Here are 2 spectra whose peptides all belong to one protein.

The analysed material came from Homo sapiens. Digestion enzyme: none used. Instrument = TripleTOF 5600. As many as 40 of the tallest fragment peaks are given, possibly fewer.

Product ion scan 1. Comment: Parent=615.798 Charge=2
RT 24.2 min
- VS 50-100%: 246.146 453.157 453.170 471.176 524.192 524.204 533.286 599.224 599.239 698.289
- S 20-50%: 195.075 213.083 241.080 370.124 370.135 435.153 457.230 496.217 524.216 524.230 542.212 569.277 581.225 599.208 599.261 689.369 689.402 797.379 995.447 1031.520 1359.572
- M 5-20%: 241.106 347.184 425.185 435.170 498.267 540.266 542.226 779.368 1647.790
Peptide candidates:
#1 (-17.03)-QEETAGVVSTNL (confidence 99%)
Fragment assignments: 246.146 -> y2 +NL | 533.286 -> y5 +VST | 241.080 -> b2 +(-17.03)-QE | 370.124 -> b3 +E | 471.176 -> b4 +T | 542.212 -> b5 +A | 599.224 -> b6 +G | 698.289 -> b7 +V | 797.379 -> b8 +V | 453.157 -> b4-H2O | 524.204 -> b5-H2O | 581.225 -> b6-H2O | 779.368 -> b8-H2O | 213.083 -> a2

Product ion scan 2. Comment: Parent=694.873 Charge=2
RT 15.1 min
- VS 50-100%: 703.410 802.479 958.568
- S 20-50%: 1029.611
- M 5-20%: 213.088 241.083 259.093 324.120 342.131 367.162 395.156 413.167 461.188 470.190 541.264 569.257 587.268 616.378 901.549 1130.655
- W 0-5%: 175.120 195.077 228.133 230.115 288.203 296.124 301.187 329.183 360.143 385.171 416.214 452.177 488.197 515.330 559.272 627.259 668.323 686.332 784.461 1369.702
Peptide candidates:
#1 EETAGVVSTNLIR (confidence 99%)
Fragment assignments: 175.120 -> y1 +R | 288.203 -> y2 +I | 515.330 -> y4 +NL | 616.378 -> y5 +T | 703.410 -> y6 +S | 802.479 -> y7 +V | 901.549 -> y8 +V | 958.568 -> y9 +G | 1029.611 -> y10 +A | 1130.655 -> y11 +T | 259.093 -> b2 +EE | 360.143 -> b3 +T | 488.197 -> b5 +AG | 587.268 -> b6 +V | 686.332 -> b7 +V | 784.461 -> y7-H2O | 241.083 -> b2-H2O | 342.131 -> b3-H2O | 413.167 -> b4-H2O | 470.190 -> b5-H2O | 569.257 -> b6-H2O | 668.323 -> b7-H2O | 559.272 -> a6 | 228.133 -> int NL | 230.115 -> int TAG | 329.183 -> int TNL | 416.214 -> int STNL

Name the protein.
HLA class II histocompatibility antigen, DP beta 1 chain (HLA-DPB1, P04440).

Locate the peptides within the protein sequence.
QEETAGVVSTNL (163-174), EETAGVVSTNLIR (164-176).

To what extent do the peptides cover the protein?
5% (14 of 258 residues).